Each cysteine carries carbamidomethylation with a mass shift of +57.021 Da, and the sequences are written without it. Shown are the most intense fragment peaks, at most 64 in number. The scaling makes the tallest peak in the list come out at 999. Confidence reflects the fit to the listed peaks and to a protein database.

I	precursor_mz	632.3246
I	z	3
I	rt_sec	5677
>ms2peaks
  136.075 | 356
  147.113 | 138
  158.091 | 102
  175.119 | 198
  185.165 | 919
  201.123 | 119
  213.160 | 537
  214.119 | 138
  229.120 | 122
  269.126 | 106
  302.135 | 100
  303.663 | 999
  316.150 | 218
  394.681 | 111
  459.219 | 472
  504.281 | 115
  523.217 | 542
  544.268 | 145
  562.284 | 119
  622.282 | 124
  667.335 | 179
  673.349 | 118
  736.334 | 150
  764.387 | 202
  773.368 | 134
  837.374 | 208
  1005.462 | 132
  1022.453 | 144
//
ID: VLVSDLFVNATNVGM[Oxidation]DGK (0.90)
Elemental formula: C82H135N21O28S
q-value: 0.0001
Species: Streptococcus mutans
Measured neutral mass: 1893.952 Da
Order not fixed by the main ion series: V1-L2, V3-V8, N9-A10, G14-G17
Annotated peaks:
  147.113 y1
  185.165 a2
  201.123 internal-DL-CO
  213.160 b2
  214.119 internal-VN
  229.120 internal-DL
  302.135 y3-NH3
  316.150 internal-SDL
  459.219 y5-CH4SO
  523.217 y5
  622.282 y6
  736.334 y7
  837.374 y8
  1022.453 y10

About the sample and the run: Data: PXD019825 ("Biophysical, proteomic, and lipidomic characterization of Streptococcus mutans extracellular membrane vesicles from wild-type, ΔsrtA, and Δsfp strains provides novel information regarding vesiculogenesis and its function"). The biological source of the sample is Streptococcus mutans serotype C. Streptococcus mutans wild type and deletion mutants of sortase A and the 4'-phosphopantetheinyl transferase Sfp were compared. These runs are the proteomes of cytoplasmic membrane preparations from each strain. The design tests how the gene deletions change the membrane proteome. Recorded for this sample: material: cytoplasmic membrane; medium: Terleckyj defined medium; genotype: wild type. Proteolysis was carried out with trypsin. The peptides were measured on Q Exactive HF.